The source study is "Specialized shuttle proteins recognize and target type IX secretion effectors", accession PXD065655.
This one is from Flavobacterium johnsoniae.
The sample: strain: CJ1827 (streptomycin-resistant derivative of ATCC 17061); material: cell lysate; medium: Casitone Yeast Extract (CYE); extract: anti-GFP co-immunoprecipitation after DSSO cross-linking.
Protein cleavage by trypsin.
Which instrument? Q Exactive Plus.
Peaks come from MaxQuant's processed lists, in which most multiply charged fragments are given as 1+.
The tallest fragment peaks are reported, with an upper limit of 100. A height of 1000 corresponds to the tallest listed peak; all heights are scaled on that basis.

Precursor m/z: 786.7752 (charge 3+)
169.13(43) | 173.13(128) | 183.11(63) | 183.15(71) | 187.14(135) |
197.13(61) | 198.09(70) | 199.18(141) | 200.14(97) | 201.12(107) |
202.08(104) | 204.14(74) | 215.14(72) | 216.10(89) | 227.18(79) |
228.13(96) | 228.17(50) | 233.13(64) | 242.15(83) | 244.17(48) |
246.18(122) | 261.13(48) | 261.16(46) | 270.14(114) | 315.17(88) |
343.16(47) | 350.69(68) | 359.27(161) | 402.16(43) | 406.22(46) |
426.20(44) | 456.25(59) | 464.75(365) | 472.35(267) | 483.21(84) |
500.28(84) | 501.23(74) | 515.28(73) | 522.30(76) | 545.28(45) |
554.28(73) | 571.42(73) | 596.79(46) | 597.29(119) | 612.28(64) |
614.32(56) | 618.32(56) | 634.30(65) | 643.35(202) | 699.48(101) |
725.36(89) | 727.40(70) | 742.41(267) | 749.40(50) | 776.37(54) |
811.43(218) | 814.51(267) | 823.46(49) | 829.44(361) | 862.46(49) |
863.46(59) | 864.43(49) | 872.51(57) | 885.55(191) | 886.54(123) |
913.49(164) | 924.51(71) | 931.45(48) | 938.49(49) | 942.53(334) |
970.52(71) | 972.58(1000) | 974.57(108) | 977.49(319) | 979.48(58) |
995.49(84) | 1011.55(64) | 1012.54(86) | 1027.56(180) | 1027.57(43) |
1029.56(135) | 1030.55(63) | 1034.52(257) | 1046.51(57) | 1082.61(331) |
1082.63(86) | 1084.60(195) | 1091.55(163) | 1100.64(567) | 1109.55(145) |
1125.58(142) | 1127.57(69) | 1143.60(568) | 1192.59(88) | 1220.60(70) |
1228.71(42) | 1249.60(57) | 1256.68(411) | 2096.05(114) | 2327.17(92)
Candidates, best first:
#1 KVGNTELSISNLQSADQVLLVK selected as M+2, probability 99%
Mods: none; Formula: C102H178N28O35; Matched intensity: 56%; Backbone bonds with an ion: 17 of 21; Protein: T9SS sorting signal type C domain-containing protein (SAMN05444388_1341, A0A1M5WDX0); Measured neutral mass: 2357.304 Da (M+2 peak)
Fragment assignments: y9+ = 972.58, b11+ = 1143.60, y10+ = 1100.64, b12+ = 1256.68, b8+ = 829.44, b9+ = 942.53, y4+ = 472.35, b7+ = 742.41, y7+ = 814.51, b8-H2O+ = 811.43, y8+ = 885.55, y19-H2O++ = 1027.56, y3+ = 359.27, b11-H2O+ = 1125.58, int. LL-CO = 199.18, b10+ = 1029.56, int. LS-CO = 173.13, y2+ = 246.18, int. LS = 201.12, int. SN = 202.08, y6+ = 699.48, int. NL-CO = 200.14, int. NL = 228.13, int. NT = 216.10, b6++ = 315.17, y10-H2O+ = 1082.63, b10-NH3+ = 1012.54, b5+ = 500.28, int. LQ = 242.15, int. LL = 227.18, y5+ = 571.42, b10++ = 515.28, b9-H2O+ = 924.51, int. NT-H2O = 198.09, b10-H2O+ = 1011.55, int. LS-H2O = 183.11, int. DQVL = 456.25, b2+ = 228.17, int. DQV = 343.16, b8-H2O++ = 406.22